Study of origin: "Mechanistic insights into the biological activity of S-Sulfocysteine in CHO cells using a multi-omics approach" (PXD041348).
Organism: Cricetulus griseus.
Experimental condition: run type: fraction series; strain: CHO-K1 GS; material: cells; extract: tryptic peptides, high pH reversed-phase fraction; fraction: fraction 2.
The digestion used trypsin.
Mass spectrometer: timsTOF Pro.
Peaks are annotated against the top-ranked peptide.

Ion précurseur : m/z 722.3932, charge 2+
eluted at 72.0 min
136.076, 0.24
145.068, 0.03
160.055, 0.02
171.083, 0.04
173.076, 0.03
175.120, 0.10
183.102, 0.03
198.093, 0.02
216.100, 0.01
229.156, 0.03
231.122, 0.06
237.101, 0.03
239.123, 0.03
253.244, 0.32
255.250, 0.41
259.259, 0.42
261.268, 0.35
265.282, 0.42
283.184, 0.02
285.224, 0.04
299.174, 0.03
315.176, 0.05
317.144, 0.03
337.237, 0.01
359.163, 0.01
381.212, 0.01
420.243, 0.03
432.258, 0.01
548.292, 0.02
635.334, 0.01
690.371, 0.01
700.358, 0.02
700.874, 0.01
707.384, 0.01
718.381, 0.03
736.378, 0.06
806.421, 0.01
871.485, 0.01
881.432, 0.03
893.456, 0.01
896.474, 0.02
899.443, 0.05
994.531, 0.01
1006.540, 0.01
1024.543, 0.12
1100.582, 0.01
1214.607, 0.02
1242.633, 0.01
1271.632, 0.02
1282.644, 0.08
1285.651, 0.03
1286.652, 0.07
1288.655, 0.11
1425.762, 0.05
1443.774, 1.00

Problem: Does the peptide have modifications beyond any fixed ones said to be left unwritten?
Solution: Yep: a TMTpro tag on the N-terminus.

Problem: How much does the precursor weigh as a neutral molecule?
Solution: The calculation (m/z − 1.00728) × 2 returns 1442.772 Da.

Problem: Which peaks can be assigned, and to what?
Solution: 1443.774: precursor, 136.076: Y immonium, 1024.543: y9, 175.120: y1, 736.378: b4, 899.443: b5, 881.432: b5-H2O, 718.381: b4-H2O, 420.243: b1, 548.292: b2, 896.474: y8, 432.258: y4, 1006.540: y9-H2O, 635.334: b3, 994.531: b6-H2O

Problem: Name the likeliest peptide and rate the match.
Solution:
* (+304.21)-DQSTYISAVR: very high, 99%

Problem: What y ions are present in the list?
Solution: y1, y4, y8 and y9.

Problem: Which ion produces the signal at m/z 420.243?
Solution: m/z 420.243: b1, the first residue (D), charge 1+.

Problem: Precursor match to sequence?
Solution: With a calculated m/z of 722.3918, the error comes to +2.0 ppm.

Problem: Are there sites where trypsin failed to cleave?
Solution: There are none.